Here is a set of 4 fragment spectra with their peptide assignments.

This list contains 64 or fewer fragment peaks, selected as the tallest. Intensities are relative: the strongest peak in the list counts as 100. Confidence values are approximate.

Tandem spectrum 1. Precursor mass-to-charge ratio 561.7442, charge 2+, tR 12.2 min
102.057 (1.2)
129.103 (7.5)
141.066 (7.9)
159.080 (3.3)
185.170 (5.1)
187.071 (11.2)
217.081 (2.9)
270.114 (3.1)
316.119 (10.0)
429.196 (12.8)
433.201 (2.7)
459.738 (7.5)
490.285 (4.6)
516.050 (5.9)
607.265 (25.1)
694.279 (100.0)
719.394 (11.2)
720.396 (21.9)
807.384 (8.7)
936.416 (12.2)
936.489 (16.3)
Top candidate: GEELSC[+71.0371]EER (0.90)
Taxon: Homo sapiens
Fragment matches: {"159.080": "a2", "187.071": "b2", "316.119": "b3", "429.196": "b4", "433.201": "y3", "694.279": "y5", "936.416": "y7"}

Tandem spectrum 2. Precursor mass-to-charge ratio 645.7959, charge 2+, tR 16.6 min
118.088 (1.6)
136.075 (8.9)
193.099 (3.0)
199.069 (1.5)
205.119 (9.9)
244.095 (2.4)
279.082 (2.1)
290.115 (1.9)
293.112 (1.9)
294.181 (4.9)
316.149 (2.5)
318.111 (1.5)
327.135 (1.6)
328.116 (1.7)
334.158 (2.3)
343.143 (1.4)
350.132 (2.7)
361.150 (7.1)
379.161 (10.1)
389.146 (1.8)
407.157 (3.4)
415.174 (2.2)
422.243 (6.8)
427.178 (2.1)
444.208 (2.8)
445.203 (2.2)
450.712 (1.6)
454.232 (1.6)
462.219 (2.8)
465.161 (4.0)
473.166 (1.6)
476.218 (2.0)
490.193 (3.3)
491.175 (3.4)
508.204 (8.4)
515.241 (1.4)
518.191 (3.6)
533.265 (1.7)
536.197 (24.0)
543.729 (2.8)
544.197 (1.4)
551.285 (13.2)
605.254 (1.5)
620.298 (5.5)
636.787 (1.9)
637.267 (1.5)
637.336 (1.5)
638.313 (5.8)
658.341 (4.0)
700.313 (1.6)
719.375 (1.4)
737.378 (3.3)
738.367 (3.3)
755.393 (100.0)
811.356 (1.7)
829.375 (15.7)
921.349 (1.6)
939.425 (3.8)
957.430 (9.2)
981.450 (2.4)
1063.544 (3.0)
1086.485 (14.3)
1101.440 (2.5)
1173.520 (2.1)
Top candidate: ADGYEPPVQESV (0.99)
Chemical formula: C56H83N13O22
Taxon: Homo sapiens
Residues whose order the peaks leave open: A1-G3, P7-V8
Fragment matches: {"118.088": "y1", "136.075": "imm(Y)", "205.119": "y2", "244.095": "b3", "293.112": "int. YE", "294.181": "int. PPV", "316.149": "y3-H2O", "334.158": "y3", "379.161": "a4", "389.146": "b4-H2O", "407.157": "b4", "422.243": "int. PPVQ", "444.208": "y4-H2O", "454.232": "int. PVQE", "462.219": "y4", "465.161": "int. DGYE", "508.204": "a5", "518.191": "b5-H2O", "536.197": "b5", "551.285": "int. PPVQE", "636.787": "precursor-H2O++", "638.313": "int. PPVQES", "658.341": "y6", "737.378": "y7-H2O", "738.367": "y7-NH3", "755.393": "y7", "811.356": "b8-H2O", "829.375": "b8", "939.425": "b9-H2O", "957.430": "b9", "1086.485": "b10", "1173.520": "b11"}

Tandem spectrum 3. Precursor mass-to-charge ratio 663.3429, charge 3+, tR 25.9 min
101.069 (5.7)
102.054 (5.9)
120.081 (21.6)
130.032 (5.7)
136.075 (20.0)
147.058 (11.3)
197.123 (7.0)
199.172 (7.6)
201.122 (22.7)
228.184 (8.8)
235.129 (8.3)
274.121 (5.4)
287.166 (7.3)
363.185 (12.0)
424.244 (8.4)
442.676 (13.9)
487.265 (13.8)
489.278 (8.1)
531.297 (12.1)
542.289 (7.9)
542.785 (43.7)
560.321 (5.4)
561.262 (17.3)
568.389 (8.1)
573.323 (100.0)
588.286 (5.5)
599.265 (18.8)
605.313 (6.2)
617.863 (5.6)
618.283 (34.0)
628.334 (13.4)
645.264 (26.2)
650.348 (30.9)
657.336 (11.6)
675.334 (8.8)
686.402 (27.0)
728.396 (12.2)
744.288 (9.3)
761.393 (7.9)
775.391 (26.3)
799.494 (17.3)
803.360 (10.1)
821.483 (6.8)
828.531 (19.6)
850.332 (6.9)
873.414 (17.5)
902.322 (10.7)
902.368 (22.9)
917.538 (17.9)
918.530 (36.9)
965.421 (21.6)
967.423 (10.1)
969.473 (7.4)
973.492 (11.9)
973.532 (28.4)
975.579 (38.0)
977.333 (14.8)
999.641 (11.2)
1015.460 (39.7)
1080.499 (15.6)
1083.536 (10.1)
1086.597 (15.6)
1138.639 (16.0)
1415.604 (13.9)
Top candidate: C[+71.0371]VEDPETGLC[+71.0371]LLPLTDK (0.90)
Taxon: Homo sapiens
Fragment matches: {"102.054": "imm(E)", "147.058": "a1", "274.121": "b2", "287.166": "y5++", "363.185": "y3", "487.265": "y8++", "573.323": "y5", "605.313": "y16+++", "657.336": "precursor-H2O+++", "686.402": "y6", "744.288": "b6", "799.494": "y7", "902.368": "b8", "973.532": "y8", "1015.460": "b9"}

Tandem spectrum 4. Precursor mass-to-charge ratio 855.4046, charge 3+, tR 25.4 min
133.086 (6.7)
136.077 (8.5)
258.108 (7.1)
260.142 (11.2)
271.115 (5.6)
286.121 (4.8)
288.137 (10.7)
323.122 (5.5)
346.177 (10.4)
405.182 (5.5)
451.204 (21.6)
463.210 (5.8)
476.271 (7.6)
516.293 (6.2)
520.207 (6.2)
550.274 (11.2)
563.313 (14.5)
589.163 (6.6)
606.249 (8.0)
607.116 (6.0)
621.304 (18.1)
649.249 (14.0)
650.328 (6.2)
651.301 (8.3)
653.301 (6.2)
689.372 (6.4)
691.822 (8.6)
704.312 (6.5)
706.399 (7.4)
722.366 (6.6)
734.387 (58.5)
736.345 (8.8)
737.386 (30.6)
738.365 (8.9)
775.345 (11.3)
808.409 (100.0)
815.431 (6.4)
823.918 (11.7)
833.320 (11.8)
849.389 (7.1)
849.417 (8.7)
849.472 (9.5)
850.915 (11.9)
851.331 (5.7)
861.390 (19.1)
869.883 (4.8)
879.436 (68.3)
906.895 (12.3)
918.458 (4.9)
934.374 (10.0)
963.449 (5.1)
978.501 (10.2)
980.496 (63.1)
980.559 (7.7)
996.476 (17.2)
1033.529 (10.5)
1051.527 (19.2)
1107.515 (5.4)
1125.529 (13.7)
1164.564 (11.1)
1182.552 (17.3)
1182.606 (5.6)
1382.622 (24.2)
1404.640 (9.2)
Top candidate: LC[+71.0371]YVALDFEQEMATAASSSSLEK (0.90)
Fragment matches: {"136.077": "imm(Y)", "258.108": "int. EQ", "260.142": "a2", "288.137": "b2", "451.204": "b3", "476.271": "y4", "520.207": "int. DFEQ", "550.274": "b4", "563.313": "y5", "621.304": "b5", "650.328": "y6", "706.399": "a6", "734.387": "b6", "808.409": "y8", "849.389": "precursor-H2O+++", "849.417": "b7", "879.436": "y9", "906.895": "y17-H2O++", "963.449": "y10-NH3", "980.496": "y10", "996.476": "b8", "1033.529": "y11-H2O", "1051.527": "y11", "1107.515": "b9-H2O", "1125.529": "b9", "1164.564": "y12-H2O", "1182.552": "y12", "1382.622": "b11"}

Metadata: The sample comes from Homo sapiens. Proteolysis was carried out with trypsin.